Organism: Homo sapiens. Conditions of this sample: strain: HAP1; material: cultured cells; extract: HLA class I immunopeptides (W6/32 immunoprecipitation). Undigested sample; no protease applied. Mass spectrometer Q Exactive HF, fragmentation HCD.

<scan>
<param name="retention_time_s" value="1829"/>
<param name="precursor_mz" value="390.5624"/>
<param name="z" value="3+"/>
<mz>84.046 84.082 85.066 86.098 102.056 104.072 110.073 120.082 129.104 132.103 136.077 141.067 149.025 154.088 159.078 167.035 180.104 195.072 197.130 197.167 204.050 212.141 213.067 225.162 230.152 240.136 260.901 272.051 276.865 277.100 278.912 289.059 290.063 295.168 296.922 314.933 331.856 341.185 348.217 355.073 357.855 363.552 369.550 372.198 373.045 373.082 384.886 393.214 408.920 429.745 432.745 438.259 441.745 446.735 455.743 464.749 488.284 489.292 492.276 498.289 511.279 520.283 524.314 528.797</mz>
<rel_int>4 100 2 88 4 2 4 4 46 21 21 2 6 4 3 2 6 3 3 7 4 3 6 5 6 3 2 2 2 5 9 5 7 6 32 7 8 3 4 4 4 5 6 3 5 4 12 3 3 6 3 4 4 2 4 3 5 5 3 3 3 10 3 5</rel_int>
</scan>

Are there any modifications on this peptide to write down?
Yes. Reportable: oxidation on M3.

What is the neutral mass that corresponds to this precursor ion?
The value is 1168.665 Da, the product of (m/z − 1.00728) and 3.

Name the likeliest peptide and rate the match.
{"KLM[Oxidation]EKTKYI": "confident, 99%"}

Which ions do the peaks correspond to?
84.082	imm K-NH3
86.098	imm L/I
132.103	y1
136.077	imm Y
384.886	precursor-NH3+++
429.745	b7-NH3++
295.168	y2
225.162	b2-NH3
455.743	y7-H2O++
438.259	b7++
84.046	imm E-H2O
102.056	imm E
372.198	b3-NH3
524.314	y4
464.749	y7++
511.279	b8-NH3++
393.214	int(TKY)
432.745	y7-CH4SO++